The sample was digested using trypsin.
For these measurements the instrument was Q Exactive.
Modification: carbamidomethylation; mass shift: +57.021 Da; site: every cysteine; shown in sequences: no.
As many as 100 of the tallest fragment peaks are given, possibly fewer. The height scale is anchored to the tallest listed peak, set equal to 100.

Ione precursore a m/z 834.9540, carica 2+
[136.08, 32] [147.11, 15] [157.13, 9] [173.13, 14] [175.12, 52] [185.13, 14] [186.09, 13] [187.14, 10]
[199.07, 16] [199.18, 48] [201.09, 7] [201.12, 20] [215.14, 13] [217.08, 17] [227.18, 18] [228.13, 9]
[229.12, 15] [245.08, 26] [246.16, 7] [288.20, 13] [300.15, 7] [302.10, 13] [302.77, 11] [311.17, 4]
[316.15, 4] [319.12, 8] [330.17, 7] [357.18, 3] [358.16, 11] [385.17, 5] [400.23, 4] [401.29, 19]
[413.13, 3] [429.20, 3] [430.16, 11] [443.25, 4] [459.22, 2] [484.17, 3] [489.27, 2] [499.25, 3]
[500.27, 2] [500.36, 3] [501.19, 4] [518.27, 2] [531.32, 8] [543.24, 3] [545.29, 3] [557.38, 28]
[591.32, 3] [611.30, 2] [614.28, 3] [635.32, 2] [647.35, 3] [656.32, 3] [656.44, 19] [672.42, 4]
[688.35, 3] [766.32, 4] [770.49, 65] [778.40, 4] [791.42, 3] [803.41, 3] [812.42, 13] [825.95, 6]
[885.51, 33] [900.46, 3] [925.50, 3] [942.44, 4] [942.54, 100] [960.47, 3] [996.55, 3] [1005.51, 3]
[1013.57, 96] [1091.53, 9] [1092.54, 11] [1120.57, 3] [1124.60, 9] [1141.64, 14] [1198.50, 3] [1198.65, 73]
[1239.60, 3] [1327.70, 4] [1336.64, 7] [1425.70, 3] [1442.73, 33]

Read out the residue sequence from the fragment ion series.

The precursor at m/z 834.9540 with charge 2+ has a neutral mass of 1667.893 Da.

Series: y; read from: C-terminus; start: water plus a proton (19.018):
y1 175.12: +156.10 = R
y2 288.20: +113.08 = L/I
y3 401.29: +113.09 = L/I
y4 500.36: +99.07 = V
y5 557.38: +57.02 = G
y6 656.44: +99.06 = V
y7 770.49: +114.05 = N
y8 885.51: +115.02 = D
y9 942.54: +57.03 = G
y10 1013.57: +71.03 = A
y11 1141.64: +128.07 = Q
y12 1198.65: +57.01 = G
y13 1327.70: +129.05 = E
y14 1442.73: +115.03 = D
The whole peptide (MH+) lies 226.17 above the last y ion, matching possibly L/I + L/I

Series: b; read from: N-terminus; start: a proton (1.007):
b2 227.18: +226.17 = possibly L/I + L/I
b 656.32: +429.14 = an unread stretch

Together the steps give <gap 226.17>DEGQAGDNVGVLLR, with each open stretch written as its mass. L = Leu or Ile.

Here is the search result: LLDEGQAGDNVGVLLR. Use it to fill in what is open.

LL accounts for the 226.17 gap (calc. 226.168).
Calculated mass 1667.884 Da; observed 1667.893 Da.

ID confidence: 99%
Fragment assignments:
y(9)+	942.54
y(10)+	1013.57
y(12)+	1198.65
y(7)+	770.49
y(1)+	175.12
a(2)+	199.18
y(14)+	1442.73
y(8)+	885.51
y(5)+	557.38
int DE	245.08
int LD-CO	201.12
y(3)+	401.29
y(6)+	656.44
b(2)+	227.18
int DE-CO	217.08
int LD	229.12
y(11)+	1141.64
int GQ	186.09
int DEG	302.10
y(2)+	288.20
int DEGQ	430.16
int LDE	358.16
y(11)-NH3+	1124.60
p-H2O++	825.95
y(15)++	778.40
y(13)+	1327.70
y(14)-NH3+	1425.70
b(6)+	656.32
y(4)+	500.36
y(9)-NH3+	925.50
y(10)-NH3+	996.55
y(12)-NH3++	591.32